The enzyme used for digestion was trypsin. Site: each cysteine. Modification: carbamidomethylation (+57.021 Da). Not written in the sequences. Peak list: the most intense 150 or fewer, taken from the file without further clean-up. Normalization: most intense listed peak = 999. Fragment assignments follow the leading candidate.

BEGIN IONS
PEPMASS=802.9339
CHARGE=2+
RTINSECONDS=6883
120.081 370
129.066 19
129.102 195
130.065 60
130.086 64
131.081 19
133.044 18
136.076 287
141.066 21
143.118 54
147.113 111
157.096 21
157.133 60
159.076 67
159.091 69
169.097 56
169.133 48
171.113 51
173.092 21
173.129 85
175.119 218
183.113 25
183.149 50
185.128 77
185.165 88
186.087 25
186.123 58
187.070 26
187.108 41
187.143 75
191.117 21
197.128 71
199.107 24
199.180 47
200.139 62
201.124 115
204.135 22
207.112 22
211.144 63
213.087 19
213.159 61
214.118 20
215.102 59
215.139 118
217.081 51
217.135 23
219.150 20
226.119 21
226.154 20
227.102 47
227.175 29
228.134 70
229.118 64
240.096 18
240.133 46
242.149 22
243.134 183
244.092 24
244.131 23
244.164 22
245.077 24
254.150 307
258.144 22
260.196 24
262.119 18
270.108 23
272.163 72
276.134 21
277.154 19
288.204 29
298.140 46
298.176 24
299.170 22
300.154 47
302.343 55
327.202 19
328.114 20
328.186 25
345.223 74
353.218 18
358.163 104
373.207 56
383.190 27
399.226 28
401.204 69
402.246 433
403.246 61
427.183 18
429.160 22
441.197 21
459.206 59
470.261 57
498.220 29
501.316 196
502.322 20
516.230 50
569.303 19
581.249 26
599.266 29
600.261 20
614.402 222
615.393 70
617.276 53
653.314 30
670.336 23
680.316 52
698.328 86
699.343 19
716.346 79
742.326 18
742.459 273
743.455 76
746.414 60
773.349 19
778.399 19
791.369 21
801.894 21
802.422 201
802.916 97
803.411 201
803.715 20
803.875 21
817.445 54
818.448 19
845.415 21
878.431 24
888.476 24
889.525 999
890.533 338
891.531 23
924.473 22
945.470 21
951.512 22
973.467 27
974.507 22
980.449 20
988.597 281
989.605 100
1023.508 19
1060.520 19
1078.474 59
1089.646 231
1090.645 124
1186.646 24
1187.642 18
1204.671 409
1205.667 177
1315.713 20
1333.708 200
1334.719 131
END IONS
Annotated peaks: 120.08 is immonium F; 129.10 is internal VG-CO; 131.08 is a2; 141.07 is b2-H2O; 143.12 is internal GI-CO; 157.10 is internal VG; 159.08 is b2; 171.11 is internal GI; 173.13 is internal TV-CO; 175.12 is y1; 183.11 is internal TV-H2O; 185.17 is internal LV-CO; 187.14 is internal TL-CO; 197.13 is internal TL-H2O; 201.12 is internal TV; 213.16 is internal LV; 214.12 is internal VGG; 215.14 is internal TL; 217.08 is internal DT; 228.13 is internal GGI; 242.15 is internal QL; 243.13 is internal LE; 244.16 is a3; 245.08 is internal ED; 254.15 is b3-H2O; 272.16 is b3; 276.13 is internal FQ; 288.20 is y2; 327.20 is internal LVGG; 345.22 is y3; 358.16 is internal LED; 373.21 is a4; 383.19 is b4-H2O; 401.20 is b4; 402.25 is y4; 403.25 is y4 13C; 459.21 is internal TLED; 498.22 is b5-H2O; 501.32 is y5; 502.32 is y5 13C; 516.23 is b5; 599.27 is b6-H2O; 614.40 is y6; 617.28 is b6; 698.33 is b7-H2O; 716.35 is b7; 742.46 is y7; 845.42 is b8-H2O; 889.53 is y8; 890.53 is y8 13C; 891.53 is y8 13C2; 973.47 is b9-H2O; 988.60 is y9; 989.61 is y9 13C; 1089.65 is y10; 1090.65 is y10 13C; 1186.65 is y11-H2O; 1187.64 is y11-H2O 13C; 1204.67 is y11; 1205.67 is y11 13C; 1315.71 is y12-H2O; 1333.71 is y12; 1334.72 is y12 13C
Top hit: GTLEDTVFQLVGGIR 0.99
Modified residues: none
Theoretical neutral mass: 1603.8570 Da
Precursor mass error: -2.3 ppm
Share of listed intensity explained: 68%
Bonds covered: 13 of 14
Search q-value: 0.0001
Observed mass: 1603.853 Da